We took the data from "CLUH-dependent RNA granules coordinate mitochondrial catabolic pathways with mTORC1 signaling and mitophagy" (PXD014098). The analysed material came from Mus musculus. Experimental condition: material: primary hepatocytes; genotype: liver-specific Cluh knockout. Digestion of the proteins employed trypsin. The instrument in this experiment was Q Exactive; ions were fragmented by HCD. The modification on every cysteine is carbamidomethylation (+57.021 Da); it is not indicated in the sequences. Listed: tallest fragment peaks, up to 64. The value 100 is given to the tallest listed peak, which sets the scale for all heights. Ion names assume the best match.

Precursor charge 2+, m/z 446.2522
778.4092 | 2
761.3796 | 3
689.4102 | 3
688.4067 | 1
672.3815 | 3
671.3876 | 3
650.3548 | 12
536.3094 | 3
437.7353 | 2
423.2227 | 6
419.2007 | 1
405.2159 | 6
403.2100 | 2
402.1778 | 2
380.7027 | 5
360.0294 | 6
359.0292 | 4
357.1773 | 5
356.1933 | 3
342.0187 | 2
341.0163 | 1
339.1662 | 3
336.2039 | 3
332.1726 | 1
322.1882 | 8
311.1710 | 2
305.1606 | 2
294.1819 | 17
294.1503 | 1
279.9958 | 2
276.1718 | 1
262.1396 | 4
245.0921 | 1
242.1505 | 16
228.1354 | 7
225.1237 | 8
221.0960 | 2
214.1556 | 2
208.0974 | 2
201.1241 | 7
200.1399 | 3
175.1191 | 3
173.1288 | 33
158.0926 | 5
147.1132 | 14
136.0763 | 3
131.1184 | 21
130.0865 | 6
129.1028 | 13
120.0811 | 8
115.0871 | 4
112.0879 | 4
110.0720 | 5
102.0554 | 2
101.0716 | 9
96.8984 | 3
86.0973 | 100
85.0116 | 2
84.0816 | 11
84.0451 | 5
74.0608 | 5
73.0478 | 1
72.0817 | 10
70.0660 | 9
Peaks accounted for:
147.11: y1+
294.18: y2+
423.22: y3+
536.31: y4+
650.35: y5+
242.15: b3+
356.19: b4+
129.10: y1-H2O+
130.09: y1-NH3+
276.17: y2-H2O+
405.22: y3-H2O+
339.17: b4-NH3+
115.09: a2+
214.16: a3+
437.74: p-NH3++
200.14: NI-CO internal
228.14: NI internal
357.18: NIE internal
72.08: imm(V)
84.05: imm(E-H2O)
84.08: imm(K-NH3)
86.10: imm(L/I)
102.06: imm(E)
120.08: imm(F)
Peptide: AAVNIEFK (confidence 0.98)
Formula: C41H66N10O12 | Calculated monoisotopic mass: 890.4862 Da | Explained intensity: 58% | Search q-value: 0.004 | From protein: ATP-binding cassette sub-family G member 1 (Abcg1, Q64343) | Position in protein: 73-80 | Organism: Mus musculus | Observed mass: 890.490 Da | Order not shown by the fragments: A1-V3